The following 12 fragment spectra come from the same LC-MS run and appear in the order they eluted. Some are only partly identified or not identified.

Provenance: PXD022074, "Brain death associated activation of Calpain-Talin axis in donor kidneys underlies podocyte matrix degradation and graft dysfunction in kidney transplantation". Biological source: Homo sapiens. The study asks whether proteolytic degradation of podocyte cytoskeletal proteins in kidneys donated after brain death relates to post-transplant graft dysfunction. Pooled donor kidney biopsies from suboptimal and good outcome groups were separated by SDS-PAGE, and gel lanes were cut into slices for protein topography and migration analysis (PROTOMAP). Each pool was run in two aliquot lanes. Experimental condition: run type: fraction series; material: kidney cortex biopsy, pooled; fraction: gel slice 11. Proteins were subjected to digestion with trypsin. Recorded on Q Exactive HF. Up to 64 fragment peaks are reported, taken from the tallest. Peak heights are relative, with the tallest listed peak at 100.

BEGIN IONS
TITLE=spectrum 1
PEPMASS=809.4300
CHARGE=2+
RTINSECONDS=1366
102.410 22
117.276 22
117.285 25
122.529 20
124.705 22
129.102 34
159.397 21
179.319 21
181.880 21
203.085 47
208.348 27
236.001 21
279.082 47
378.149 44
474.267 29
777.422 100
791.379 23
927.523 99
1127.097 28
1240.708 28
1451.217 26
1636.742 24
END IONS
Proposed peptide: M[Oxidation]MVANKPDKIQQAK
Match probability: 0.55
Not ruled out: MM[Oxidation]VANKPDKIQQAK (0.35)
Organism: Homo sapiens
Peak identities for the leading candidate:
777.422 prec-CH4SO(2+)
927.523 y8
279.082 b2
378.149 b3
129.102 y1-H2O
474.267 y4
1240.708 y11

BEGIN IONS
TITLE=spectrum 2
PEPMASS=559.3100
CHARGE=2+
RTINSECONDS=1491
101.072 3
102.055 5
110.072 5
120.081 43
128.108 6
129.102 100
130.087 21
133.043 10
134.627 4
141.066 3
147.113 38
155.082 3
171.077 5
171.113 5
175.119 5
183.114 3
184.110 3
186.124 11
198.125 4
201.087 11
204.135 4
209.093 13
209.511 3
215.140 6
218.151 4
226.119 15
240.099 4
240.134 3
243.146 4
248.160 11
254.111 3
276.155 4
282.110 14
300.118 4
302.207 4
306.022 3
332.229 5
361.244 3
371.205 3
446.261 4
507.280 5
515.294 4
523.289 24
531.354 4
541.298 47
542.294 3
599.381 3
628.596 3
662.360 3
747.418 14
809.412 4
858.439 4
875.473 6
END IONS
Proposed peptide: NKQTDGILTK
Match probability: 0.70
Peak identities:
129.102 y1-H2O
147.113 y1
130.087 y1-NH3
226.119 b2-NH3
747.418 y7
248.160 y2
875.473 y8
531.354 y5
243.146 b2
361.244 y3
371.205 b3
101.072 imm(Q)

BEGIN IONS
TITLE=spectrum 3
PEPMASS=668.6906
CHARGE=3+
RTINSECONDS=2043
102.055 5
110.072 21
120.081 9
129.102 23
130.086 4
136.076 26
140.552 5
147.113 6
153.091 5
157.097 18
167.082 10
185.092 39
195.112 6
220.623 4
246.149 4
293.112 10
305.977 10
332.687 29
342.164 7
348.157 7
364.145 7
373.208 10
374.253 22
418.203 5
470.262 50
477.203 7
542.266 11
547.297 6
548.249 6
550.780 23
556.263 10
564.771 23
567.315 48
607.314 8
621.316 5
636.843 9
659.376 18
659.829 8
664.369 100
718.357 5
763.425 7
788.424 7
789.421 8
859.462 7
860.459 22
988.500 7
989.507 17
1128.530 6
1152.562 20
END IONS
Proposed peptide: LSEKHSQNGFIVPPPPEK
Match probability: 0.90
Modified residues: none
Organism: Homo sapiens
Peak identities:
664.369 y6
470.262 y4
567.315 y5
332.687 y6(2+)
564.771 b10(2+)
129.102 y1-H2O
110.072 imm(H)
556.263 b10-NH3(2+)
373.208 y3
120.081 imm(F)
763.425 y7
147.113 y1
1128.530 b10
195.112 PP internal
621.316 b11(2+)
102.055 imm(E)
130.086 y1-NH3

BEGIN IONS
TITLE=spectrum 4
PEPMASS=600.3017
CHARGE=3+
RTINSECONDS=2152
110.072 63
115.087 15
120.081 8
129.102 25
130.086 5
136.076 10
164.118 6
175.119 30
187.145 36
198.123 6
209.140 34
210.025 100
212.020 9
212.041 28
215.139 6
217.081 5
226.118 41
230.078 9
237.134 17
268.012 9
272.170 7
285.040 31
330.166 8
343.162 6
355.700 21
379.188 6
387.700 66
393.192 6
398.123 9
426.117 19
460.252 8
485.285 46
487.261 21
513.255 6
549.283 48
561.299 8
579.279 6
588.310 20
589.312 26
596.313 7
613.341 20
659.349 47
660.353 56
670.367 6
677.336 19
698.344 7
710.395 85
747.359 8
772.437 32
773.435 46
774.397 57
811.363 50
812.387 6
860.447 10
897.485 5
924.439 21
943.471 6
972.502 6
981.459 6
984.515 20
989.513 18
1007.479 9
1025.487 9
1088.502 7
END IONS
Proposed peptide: KGVYM[Oxidation]TDITPQGVAM[Oxidation]R
Match probability: 0.90
Modified residues: oxidation on M5 and oxidation on M15
Peak identities:
710.395 y7-CH4SO
387.700 y7(2+)
774.397 y7
811.363 b7
549.283 y5
485.285 y5-CH4SO
175.119 y1
924.439 b8
355.700 y7-CH4SO(2+)
613.341 y6-CH4SO
677.336 y6
136.076 imm(Y)
860.447 b8-CH4SO
1007.479 b9-H2O
1025.487 b9
330.166 TDI internal
379.188 y7-NH3(2+)
513.255 b9(2+)
393.192 y3

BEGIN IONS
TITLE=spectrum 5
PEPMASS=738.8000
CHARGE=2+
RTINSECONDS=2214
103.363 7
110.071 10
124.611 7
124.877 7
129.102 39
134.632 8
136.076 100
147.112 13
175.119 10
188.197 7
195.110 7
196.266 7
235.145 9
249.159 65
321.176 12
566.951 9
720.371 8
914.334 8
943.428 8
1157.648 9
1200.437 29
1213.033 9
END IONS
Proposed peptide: none found

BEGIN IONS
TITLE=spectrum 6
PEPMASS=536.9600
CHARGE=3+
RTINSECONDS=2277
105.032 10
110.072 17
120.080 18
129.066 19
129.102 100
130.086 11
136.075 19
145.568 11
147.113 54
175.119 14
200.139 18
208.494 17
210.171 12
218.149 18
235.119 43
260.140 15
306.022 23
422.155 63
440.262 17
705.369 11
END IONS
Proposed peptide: not identified

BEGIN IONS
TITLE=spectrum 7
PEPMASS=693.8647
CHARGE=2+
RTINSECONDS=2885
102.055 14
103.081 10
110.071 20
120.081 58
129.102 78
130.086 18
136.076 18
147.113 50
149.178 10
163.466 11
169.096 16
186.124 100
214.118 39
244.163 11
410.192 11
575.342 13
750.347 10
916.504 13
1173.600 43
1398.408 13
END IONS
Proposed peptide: NVEQNNLSDLIK
Match probability: 0.90
Modified residues: none
Organism: Homo sapiens
Peak identities:
186.124 a2
129.102 y1-H2O
147.113 y1
1173.600 y10
214.118 b2
130.086 y1-NH3
102.055 imm(E)
916.504 y8
575.342 y5

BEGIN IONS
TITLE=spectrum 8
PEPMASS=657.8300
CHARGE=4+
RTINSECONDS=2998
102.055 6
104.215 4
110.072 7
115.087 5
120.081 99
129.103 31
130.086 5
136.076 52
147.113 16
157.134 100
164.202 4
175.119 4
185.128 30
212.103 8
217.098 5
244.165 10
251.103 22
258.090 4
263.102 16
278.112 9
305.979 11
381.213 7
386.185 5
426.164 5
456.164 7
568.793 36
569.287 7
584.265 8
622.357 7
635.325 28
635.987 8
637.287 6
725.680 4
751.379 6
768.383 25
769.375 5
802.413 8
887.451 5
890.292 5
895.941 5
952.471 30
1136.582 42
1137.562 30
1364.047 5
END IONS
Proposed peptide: no confident match

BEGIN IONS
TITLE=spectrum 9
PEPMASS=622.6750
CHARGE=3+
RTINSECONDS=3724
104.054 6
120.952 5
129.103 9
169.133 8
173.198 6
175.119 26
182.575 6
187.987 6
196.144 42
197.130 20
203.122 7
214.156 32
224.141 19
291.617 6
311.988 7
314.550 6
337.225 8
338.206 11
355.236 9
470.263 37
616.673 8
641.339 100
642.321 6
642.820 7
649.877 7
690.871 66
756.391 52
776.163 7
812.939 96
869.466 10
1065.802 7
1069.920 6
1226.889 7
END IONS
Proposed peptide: QLLMVGGLDRYFQVAR
Match probability: 0.90
Modified residues: none
Organism: Homo sapiens
Peak identities:
641.339 y11(2+)
812.939 y14(2+)
690.871 y12(2+)
756.391 y13(2+)
470.263 y7(2+)
214.156 a2
175.119 y1
224.141 b2-H2O
338.206 b3-NH3
869.466 y15(2+)
355.236 b3
616.673 prec-H2O(3+)
337.225 b3-H2O
104.054 imm(M)

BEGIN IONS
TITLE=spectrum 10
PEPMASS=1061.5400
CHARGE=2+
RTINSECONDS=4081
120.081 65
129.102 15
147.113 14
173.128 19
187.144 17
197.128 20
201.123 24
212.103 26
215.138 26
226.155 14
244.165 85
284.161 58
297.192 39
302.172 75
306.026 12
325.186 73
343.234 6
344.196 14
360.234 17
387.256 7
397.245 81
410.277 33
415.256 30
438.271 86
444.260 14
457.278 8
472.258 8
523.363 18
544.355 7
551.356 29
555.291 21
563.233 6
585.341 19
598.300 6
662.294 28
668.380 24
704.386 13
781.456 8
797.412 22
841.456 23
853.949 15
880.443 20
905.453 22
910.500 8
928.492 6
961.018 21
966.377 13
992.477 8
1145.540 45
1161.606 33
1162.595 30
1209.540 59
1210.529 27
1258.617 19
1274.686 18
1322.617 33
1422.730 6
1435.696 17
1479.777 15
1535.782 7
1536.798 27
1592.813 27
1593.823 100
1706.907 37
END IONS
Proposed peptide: LTFPGGLLIGC[Carbamidomethyl]SPGFM[Oxidation]NVPK picked at isotope +1
Match probability: 0.90
Modified residues: carbamidomethylation on C11 and oxidation on M16
Peak identities:
438.271 PGGLL internal
244.165 y2
325.186 PGGL internal
120.081 imm(F)
1209.540 y11
1145.540 y11-CH4SO
1322.617 y12
551.356 PGGLLI internal
662.294 PGFM[Oxidation]NV internal
212.103 PGG internal
215.138 b2
668.380 b7-H2O
841.456 y8-CH4SO
905.453 y8
555.291 b6-H2O
880.443 y17(2+)
197.128 b2-H2O
1258.617 y12-CH4SO
187.144 a2
1435.696 y13
129.102 y1-H2O
226.155 y2-H2O
344.196 b3-H2O
147.113 y1
781.456 b8-H2O
457.278 y4
992.477 y9
928.492 y9-CH4SO
343.234 y3
Likely interfering peptide: SITIIGGGFLGSELAC[Carbamidomethyl]ALGRK, 2+, precursor 1060.58. Ions: b2 201.123, b3 302.172, y3 360.234, b4 415.256, y5 544.355, y6 704.386, y11 1161.606, y12 1274.686, y16 1592.813

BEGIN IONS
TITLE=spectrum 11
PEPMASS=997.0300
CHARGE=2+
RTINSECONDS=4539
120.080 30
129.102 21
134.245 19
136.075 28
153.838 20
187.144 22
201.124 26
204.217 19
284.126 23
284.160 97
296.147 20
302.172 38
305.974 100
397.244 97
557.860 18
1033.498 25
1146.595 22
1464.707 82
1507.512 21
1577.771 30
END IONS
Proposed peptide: none found

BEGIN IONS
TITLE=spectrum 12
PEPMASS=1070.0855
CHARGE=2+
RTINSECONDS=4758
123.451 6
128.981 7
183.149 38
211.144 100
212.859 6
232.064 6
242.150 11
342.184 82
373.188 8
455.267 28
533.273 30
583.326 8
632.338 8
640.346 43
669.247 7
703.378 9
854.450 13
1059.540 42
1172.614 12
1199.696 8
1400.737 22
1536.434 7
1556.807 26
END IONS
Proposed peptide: not identified